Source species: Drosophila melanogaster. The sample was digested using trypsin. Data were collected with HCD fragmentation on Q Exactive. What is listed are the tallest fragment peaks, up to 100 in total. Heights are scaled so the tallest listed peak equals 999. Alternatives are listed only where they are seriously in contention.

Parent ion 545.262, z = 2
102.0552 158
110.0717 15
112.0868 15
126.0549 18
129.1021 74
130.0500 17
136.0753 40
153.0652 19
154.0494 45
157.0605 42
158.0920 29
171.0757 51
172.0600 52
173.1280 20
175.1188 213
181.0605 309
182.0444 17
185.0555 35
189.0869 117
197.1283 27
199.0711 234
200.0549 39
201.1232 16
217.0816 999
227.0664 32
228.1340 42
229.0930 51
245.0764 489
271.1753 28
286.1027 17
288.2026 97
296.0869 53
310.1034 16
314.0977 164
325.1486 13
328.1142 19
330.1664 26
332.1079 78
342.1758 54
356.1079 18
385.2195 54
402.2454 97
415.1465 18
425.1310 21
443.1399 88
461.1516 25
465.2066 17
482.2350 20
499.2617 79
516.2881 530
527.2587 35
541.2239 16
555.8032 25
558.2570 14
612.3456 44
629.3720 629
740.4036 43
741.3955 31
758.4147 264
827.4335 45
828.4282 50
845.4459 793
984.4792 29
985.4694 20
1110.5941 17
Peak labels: y1 +R = 175.1188 | y2 +I = 288.2026 | y3 +N = 402.2454 | y4 +N = 516.2881 | y5 +I = 629.3720 | y6 +E = 758.4147 | y7 +S = 845.4459 | b2 +DE = 245.0764 | b3 +S = 332.1079 | b4 +E = 461.1516 | y1-NH3 = 158.0920 | y2-NH3 = 271.1753 | y3-NH3 = 385.2195 | y4-NH3 = 499.2617 | y5-NH3 = 612.3456 | y6-H2O = 740.4036 | y7-H2O = 827.4335 | b2-H2O = 227.0664 | b3-H2O = 314.0977 | b4-H2O = 443.1399 | a2 = 217.0816 | internal IN = 228.1340 | internal NN = 229.0930 | internal SEI = 330.1664 | internal INN = 342.1758 | E immonium = 102.0552 | R-NH3 immonium = 112.0868
Candidate: DESEINNIR (0.99)
Modified residues: none
Formula: C43H72N14O19
Intensity explained: 76%
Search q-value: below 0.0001
Protein match: FACT complex subunit spt16 (dre4, Q8IRG6)
Protein positions: 177-185
Species: Drosophila melanogaster
Neutral mass: 1088.509 Da
Residues the ladder does not order: D1-E2